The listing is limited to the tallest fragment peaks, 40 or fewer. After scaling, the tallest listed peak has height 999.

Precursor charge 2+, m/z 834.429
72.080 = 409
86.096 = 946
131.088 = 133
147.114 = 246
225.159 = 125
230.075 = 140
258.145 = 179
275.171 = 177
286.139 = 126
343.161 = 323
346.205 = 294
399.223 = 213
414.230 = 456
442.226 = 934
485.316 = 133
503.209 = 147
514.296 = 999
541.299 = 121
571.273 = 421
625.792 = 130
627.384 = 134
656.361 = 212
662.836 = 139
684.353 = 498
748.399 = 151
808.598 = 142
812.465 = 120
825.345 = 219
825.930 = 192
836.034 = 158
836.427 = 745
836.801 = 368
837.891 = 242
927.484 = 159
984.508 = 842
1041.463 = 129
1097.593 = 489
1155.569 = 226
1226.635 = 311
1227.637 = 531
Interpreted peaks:
147.114,y1+ +K
275.171,y2+ +Q
346.205,y3+ +A
514.296,y5+ +PA
627.384,y6+ +L
812.465,y8+ +AN
927.484,y9+ +D
984.508,y10+ +G
1097.593,y11+ +I
1226.635,y12+ +E
748.399,y15++ +LGV
286.139,b3+ +GDL
343.161,b4+ +G
442.226,b5+ +V
571.273,b6+ +E
684.353,b7+ +I
258.145,a3+
656.361,a7+
825.930,p-NH3++
399.223,int LGVE
72.080,imm(V)
86.096,imm(L/I)
What it could be:
1. GDLGVEIGDANLPAAQK 0.99
Modified residues: none
Molecular formula: C71H118N20O26
Calculated monoisotopic mass: 1666.8526 Da
Bond coverage: 13 of 16
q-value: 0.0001
Organism: Methylotuvimicrobium alcaliphilum

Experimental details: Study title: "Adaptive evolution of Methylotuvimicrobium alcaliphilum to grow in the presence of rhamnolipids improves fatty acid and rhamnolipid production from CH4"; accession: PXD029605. Derived from Methylotuvimicrobium alcaliphilum 20Z. The sample: material: cells; medium: Pi medium with methane. Digestion protease: trypsin. The measurements were made on 6550 iFunnel Q-TOF LC/MS.